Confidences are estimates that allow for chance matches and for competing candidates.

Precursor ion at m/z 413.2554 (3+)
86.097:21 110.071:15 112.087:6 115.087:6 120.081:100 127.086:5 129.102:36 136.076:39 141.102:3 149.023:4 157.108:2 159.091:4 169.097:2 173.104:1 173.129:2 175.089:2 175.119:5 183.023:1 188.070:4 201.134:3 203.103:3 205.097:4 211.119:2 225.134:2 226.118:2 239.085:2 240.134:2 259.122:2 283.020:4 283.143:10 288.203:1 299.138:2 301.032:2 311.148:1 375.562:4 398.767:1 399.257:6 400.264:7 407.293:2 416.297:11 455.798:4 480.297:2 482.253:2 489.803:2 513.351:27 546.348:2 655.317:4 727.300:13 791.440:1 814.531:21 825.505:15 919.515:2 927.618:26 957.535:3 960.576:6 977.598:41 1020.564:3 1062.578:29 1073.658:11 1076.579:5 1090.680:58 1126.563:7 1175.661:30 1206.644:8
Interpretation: FYNKRLKRI [0.99]
Mass error: -0.9 ppm | Intensity explained: 44% | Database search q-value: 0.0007 | Source protein: Repressor of RNA polymerase III transcription MAF1 homolog (MAF1, Q9H063) | Protein's organism: Homo sapiens
Annotated peaks:
120.08  imm. F
1090.68  y8
136.08  imm. Y
927.62  y7
86.10  imm. L/I
416.30  y3
1073.66  y8-NH3
283.14  a2
112.09  imm. R-NH3
455.80  y7-NH3^2
407.29  y6^2
288.20  y2

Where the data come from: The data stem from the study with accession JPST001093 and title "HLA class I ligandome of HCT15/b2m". Organism of origin: Homo sapiens. The peptides were analyzed without enzymatic digestion. The measurements were made on Q Exactive.